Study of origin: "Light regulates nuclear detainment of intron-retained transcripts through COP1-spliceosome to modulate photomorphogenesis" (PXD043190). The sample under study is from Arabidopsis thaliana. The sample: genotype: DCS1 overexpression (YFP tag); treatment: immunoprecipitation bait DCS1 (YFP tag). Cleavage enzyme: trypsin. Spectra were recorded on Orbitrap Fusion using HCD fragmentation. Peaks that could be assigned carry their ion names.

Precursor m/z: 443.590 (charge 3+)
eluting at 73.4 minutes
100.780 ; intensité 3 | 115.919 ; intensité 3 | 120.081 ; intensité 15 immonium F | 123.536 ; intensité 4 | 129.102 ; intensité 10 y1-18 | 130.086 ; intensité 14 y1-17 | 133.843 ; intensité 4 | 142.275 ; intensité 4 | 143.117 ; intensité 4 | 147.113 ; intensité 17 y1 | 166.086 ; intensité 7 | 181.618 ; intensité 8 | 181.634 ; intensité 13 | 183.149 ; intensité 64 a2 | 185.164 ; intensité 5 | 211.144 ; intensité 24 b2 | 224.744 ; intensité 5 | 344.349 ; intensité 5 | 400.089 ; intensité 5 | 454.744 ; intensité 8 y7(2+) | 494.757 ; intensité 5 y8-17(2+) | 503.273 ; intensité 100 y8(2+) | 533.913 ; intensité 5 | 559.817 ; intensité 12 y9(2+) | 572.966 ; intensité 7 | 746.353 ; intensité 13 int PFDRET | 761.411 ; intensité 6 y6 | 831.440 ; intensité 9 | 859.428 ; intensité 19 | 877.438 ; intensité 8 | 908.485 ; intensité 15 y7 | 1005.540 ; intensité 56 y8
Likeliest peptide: IPLPFDRETIK 99%
Modified residues: none
Formula: C62H101N15O17
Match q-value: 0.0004
Observed mass: 1327.748 Da